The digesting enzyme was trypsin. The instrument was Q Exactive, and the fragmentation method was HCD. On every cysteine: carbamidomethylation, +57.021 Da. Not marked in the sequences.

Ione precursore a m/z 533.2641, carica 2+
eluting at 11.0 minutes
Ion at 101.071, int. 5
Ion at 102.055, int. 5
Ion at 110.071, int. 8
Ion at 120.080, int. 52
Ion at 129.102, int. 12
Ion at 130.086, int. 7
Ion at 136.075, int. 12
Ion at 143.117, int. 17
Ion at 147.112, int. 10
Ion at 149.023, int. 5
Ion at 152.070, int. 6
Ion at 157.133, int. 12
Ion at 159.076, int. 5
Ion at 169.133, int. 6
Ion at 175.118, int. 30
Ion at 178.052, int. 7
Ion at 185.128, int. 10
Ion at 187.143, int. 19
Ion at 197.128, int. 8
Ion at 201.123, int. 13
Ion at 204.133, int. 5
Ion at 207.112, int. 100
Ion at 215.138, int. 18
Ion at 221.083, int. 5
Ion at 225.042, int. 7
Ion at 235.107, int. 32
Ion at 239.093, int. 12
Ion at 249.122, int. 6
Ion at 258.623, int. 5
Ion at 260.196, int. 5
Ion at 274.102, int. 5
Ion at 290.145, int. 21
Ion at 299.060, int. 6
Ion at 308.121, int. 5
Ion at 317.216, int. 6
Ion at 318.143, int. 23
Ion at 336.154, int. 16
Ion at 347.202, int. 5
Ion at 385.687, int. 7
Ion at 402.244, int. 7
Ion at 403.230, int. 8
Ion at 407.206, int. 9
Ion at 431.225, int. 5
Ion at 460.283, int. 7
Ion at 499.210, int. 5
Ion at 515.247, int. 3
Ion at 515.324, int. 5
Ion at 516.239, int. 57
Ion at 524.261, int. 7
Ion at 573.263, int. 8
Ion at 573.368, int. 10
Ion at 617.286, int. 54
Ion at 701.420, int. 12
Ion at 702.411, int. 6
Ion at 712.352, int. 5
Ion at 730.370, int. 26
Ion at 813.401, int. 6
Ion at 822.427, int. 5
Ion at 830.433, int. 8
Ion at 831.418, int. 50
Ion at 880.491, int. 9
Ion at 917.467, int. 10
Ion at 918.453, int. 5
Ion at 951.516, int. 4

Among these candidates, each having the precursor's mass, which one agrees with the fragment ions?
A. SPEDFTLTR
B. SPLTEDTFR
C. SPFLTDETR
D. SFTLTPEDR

Answer: D
Matched b and y ions: 1 for A, 1 for B, 1 for C and 9 for D.

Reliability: 99%
What each peak is:
m/z 102.055: imm(E)
m/z 120.080: imm(F)
m/z 175.118: y(1)
m/z 187.143: internal TL-CO
m/z 197.128: internal TL-H2O
m/z 207.112: a(2)
m/z 215.138: internal TL
m/z 235.107: b(2)
m/z 249.122: internal FT
m/z 258.623: y(4)++
m/z 290.145: y(2)
m/z 318.143: b(3)-H2O
m/z 336.154: b(3)
m/z 407.206: y(7)-H2O++
m/z 431.225: b(4)-H2O
m/z 499.210: y(4)-NH3
m/z 516.239: y(4)
m/z 524.261: p-H2O++
m/z 617.286: y(5)
m/z 730.370: y(6)
m/z 813.401: y(7)-H2O
m/z 831.418: y(7)